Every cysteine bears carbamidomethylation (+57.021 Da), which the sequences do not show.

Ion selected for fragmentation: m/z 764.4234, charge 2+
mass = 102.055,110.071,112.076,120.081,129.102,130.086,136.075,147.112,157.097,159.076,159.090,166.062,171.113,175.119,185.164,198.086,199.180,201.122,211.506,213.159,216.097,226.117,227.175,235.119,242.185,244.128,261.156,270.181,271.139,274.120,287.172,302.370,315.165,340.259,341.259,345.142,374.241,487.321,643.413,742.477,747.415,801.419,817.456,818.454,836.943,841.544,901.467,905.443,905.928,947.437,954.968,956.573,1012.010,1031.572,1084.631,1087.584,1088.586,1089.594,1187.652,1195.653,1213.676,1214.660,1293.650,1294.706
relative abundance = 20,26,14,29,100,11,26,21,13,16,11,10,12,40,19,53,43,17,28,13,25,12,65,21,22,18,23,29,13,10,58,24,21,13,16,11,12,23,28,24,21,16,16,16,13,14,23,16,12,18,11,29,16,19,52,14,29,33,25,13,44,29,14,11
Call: ASGVEGADVVK(+27.99)LLNK
Certainty: good, 90%
Alternative assignments: -
Mass error: +1.2 ppm
Cleavages seen: 12 of 14
Neutral mass: 1526.832 Da
Order taken from the database: A1-S2, G6-A7
Annotated peaks: 102.055 imm(E), 129.102 y1-H2O, 130.086 y1-NH3, 147.112 y1, 159.076 b2, 198.086 b3-H2O, 216.097 b3, 244.128 y2-NH3, 261.156 y2, 287.172 a4, 315.165 b4, 374.241 y3, 487.321 y4, 643.413 y5, 742.477 y6, 841.544 y7, 956.573 y8, 1084.631 y10, 1195.653 y11-H2O, 1213.676 y11, 1214.660 y11 isotope

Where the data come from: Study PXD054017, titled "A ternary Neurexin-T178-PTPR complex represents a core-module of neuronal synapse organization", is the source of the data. Organisms in this study: Mus musculus and Rattus norvegicus. The sample: material: brain membrane fraction; treatment: none (input membranes); method: Q Exactive HF-X, HCD top25. Enzymatic digestion was performed using trypsin. Spectra were acquired by HCD fragmentation.